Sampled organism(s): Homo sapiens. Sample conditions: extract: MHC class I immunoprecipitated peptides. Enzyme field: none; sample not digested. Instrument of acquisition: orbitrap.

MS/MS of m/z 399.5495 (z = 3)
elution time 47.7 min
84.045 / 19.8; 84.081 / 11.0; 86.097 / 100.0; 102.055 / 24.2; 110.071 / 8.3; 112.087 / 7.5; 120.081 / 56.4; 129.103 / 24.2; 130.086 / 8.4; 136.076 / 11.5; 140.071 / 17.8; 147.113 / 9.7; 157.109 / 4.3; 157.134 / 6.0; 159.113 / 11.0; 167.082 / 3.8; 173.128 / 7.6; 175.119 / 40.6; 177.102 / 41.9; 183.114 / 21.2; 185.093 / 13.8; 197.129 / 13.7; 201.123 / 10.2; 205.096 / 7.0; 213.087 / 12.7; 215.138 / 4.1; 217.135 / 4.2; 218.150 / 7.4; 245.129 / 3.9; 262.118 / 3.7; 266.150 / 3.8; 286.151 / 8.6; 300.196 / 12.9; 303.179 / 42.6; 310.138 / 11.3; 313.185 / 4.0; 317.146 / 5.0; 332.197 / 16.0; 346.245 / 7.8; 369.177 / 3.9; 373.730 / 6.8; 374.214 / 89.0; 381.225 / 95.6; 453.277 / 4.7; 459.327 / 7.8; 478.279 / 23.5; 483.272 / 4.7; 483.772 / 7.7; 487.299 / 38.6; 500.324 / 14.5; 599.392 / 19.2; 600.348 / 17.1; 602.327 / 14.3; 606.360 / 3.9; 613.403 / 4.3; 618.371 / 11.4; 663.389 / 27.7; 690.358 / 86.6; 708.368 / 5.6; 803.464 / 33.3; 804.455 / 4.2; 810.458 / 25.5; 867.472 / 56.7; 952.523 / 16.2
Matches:
* ETVGFGM(ox)LKAK (0.99)
Modified residues: oxidation on M7
Calculated mass: 1195.6271 Da
Protein: Ragulator complex protein LAMTOR2 (LAMTOR2, Q9Y2Q5)
Organism: Homo sapiens
Neutral mass: 1195.627 Da
Fragment matches:
86.097 → Imm-L/I
867.472 → y8
120.081 → Imm-F
663.389 → y6
810.458 → y7
129.103 → y1-H2O
102.055 → a1
84.045 → Imm-E-H2O
332.197 → y6^2
300.196 → y6-CH4SO^2
213.087 → b2-H2O
84.081 → Imm-K-NH3
201.123 → y2-NH3
147.113 → y1
130.086 → y1-NH3
346.245 → y3
459.327 → y4
483.772 → y9^2
218.150 → y2
606.360 → y5
369.177 → b4-H2O
262.118 → internal GFG